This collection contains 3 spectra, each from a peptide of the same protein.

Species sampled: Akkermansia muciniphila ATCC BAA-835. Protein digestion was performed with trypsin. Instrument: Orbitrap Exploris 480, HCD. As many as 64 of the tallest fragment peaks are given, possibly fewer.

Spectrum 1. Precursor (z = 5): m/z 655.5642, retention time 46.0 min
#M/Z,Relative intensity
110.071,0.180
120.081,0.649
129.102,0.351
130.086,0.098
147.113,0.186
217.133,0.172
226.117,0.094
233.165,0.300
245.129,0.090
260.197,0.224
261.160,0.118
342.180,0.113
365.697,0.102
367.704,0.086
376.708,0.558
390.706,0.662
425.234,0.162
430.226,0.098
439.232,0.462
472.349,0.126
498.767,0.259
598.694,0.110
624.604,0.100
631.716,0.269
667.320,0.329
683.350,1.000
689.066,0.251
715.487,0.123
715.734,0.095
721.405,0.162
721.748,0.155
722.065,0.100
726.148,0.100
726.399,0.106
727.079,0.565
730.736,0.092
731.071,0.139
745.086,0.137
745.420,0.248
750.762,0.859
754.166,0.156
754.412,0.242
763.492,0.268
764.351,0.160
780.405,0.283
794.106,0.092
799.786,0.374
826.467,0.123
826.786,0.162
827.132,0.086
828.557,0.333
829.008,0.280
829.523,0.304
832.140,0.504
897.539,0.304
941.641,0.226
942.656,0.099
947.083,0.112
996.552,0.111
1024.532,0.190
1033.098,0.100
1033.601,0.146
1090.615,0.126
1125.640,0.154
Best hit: FLLHDGPPFANGDVHMGTALNKILKDLVLK
Confidence in the match: secure, 99%
Interpreted peaks:
- immonium H, 110.071
- immonium F, 120.081
- y1-H2O, 129.102
- y1-NH3, 130.086
- y1, 147.113
- int. PF-CO, 217.133
- a2, 233.165
- int. PF, 245.129
- y2, 260.197
- b2, 261.160
- b6 2+, 342.180
- b7 2+, 390.706
- b8-H2O 2+, 430.226
- b8 2+, 439.232
- y4, 472.349
- y16 3+, 598.694
- y17 3+, 631.716
- b6, 683.350
- y19 3+, 689.066
- y20 3+, 727.079
- y21 3+, 750.762
- y14 2+, 763.492
- b7, 780.405
- y22 3+, 799.786
- y7, 828.557
- y15 2+, 829.008
- y23 3+, 832.140
- y16 2+, 897.539
- y8, 941.641
- y17 2+, 947.083
- b9, 1024.532
- y19 2+, 1033.098
- y19 2+ isotope, 1033.601
- y21 2+, 1125.640

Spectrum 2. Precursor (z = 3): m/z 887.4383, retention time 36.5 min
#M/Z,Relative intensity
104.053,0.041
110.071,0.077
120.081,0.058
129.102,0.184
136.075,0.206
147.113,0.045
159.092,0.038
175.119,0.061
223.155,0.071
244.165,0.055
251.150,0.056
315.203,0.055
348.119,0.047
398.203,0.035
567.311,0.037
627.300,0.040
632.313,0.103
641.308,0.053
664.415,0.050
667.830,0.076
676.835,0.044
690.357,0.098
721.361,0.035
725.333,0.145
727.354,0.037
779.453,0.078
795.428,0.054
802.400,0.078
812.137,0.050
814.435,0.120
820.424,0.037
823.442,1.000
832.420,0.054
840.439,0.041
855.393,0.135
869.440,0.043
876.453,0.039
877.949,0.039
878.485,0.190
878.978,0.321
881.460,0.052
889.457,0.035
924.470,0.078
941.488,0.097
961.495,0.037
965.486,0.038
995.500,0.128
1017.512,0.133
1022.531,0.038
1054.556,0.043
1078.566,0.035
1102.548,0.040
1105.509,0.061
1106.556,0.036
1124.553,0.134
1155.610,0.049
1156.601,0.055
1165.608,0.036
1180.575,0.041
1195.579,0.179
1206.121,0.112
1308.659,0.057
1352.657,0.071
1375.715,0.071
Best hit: KPVQWSYGAYTALAEAEIDYKEK
Confidence in the match: probable, 90%
Interpreted peaks:
- y1-H2O, 129.102
- immonium Y, 136.075
- y1, 147.113
- immonium W, 159.092
- y4, 567.311
- b11-H2O 2+, 632.313
- b11 2+, 641.308
- b12-H2O 2+, 667.830
- b12 2+, 676.835
- y12 2+, 690.357
- y6, 795.428
- b7, 889.457
- y7, 924.470
- y8, 995.500
- b9, 1017.512
- y9, 1124.553
- b10, 1180.575
- y10, 1195.579
- y11, 1308.659
- b12, 1352.657

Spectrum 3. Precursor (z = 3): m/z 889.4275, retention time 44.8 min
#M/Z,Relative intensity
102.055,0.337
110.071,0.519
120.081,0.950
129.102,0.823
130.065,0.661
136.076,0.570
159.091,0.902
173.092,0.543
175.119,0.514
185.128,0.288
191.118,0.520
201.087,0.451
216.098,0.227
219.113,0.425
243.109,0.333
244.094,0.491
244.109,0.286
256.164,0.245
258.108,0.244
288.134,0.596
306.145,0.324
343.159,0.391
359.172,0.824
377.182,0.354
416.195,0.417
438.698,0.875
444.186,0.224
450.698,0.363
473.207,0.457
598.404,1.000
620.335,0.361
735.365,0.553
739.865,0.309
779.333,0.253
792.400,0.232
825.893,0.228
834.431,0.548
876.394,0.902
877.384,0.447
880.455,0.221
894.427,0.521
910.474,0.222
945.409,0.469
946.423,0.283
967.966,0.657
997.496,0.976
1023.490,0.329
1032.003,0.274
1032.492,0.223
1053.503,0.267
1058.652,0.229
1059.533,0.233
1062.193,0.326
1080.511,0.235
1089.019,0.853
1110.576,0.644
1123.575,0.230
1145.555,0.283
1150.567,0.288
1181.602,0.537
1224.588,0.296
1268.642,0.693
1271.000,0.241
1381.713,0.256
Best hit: AFSAINQFCTSDLSALYVDTTKDR
Confidence in the match: secure, 99%
Interpreted peaks:
- immonium F, 120.081
- immonium Y, 136.076
- y1, 175.119
- int. AI, 185.128
- a2, 191.118
- b2, 219.113
- int. NQ, 243.109
- b3-H2O, 288.134
- b3, 306.145
- b4-H2O, 359.172
- b4, 377.182
- y5, 620.335
- y6, 735.365
- y14 2+, 792.400
- y7, 834.431
- y16 2+, 894.427
- y17 2+, 967.966
- y8, 997.496
- y19-NH3 2+, 1080.511
- y19 2+, 1089.019
- y9, 1110.576
- y20 2+, 1145.555
- y22 2+, 1224.588
- y11, 1268.642

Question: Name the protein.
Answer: Isoleucine--tRNA ligase (ileS, B2UM84).

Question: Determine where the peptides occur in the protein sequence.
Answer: FLLHDGPPFANGDVHMGTALNKILKDLVLK (57-86), KPVQWSYGAYTALAEAEIDYKEK (185-207), AFSAINQFCTSDLSALYVDTTKDR (709-732).

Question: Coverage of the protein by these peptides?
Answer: Coverage = 77/909 residues = 8%.